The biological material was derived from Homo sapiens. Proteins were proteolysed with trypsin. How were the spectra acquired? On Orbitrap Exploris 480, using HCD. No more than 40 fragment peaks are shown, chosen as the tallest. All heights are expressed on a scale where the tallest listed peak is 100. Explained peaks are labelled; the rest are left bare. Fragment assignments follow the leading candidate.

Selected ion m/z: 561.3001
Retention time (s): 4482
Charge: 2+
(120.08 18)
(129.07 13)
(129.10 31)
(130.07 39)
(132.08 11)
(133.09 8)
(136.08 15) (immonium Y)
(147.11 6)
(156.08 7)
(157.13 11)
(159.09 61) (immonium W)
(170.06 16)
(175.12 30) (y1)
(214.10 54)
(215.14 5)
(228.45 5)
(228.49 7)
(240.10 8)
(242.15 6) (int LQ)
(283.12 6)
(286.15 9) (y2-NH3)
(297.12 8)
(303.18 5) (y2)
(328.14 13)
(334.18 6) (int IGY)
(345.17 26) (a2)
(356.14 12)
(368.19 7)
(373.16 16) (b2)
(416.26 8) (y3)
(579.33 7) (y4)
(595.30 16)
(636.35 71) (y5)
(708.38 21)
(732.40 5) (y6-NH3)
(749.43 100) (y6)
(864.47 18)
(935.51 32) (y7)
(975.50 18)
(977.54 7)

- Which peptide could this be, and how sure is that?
  WWIGYLQR
P(correct): 99%